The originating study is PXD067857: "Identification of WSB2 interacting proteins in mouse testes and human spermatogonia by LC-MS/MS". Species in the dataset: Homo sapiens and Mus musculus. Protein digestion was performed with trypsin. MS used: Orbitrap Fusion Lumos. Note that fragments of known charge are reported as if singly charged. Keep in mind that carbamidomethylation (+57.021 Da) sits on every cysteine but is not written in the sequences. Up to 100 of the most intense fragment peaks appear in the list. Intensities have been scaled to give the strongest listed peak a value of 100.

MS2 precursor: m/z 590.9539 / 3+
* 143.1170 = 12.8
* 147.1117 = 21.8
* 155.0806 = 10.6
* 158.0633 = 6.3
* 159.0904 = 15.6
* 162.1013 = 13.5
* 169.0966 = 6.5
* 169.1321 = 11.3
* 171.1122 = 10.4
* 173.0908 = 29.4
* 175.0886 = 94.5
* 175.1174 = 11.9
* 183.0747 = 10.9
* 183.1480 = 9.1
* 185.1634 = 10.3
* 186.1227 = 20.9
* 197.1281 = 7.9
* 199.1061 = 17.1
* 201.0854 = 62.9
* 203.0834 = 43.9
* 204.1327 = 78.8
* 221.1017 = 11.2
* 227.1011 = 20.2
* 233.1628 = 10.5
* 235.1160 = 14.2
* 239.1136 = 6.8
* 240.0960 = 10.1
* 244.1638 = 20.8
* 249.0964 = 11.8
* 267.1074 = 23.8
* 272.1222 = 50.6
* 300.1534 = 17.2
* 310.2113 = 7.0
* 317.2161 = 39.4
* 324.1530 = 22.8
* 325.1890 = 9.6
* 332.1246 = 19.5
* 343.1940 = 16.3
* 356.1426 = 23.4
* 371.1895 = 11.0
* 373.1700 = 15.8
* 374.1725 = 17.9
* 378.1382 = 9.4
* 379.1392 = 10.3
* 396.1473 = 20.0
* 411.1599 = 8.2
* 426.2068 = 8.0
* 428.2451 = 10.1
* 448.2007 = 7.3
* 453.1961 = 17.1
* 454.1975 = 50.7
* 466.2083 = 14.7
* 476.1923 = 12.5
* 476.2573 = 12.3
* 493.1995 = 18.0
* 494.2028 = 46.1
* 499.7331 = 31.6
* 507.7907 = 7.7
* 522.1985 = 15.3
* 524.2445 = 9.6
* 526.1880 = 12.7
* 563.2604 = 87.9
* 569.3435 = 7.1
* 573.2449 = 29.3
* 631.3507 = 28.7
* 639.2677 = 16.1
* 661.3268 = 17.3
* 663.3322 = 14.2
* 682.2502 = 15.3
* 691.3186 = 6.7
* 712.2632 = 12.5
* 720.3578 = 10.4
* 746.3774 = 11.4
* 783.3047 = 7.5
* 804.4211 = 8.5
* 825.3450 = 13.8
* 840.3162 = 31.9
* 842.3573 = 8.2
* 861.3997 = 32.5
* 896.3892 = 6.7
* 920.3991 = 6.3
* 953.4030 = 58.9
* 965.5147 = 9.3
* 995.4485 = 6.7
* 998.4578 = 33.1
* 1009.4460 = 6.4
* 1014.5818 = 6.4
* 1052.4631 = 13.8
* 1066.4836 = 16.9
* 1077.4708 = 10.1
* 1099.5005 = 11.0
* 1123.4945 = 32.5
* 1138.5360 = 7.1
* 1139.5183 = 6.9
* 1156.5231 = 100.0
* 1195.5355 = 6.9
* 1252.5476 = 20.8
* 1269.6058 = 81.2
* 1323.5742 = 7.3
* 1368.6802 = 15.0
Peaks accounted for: 147.1117: y1 | 204.1327: y2 | 317.2161: y3 | 631.3507: y5 | 746.3774: y6 | 861.3997: y7 | 998.4578: y8 | 499.7331: y8²⁺ | 1099.5005: y9 | 1156.5231: y10 | 1269.6058: y11 | 1368.6802: y12 | 720.3578: y13²⁺ | 203.0834: b2 | 332.1246: b3 | 186.1227: y2-H2O | 428.2451: y4-NH3 | 175.0886: a2 | 272.1222: int. AEA | 300.1534: int. EAV | 371.1895: int. AEAV | 411.1599: int. GTHD | 159.0904: immonium W
Top hit: MAEAVLGTHDDWQIGK
Confidence: firm
Modifications: none; Molecular formula: C77H119N21O25S; Theoretical neutral mass: 1769.8407 Da; Error: -0.5 ppm; Intensity explained: 39%; Measured neutral mass: 1769.840 Da; Residues the ladder does not order: M1-A2, W12-Q13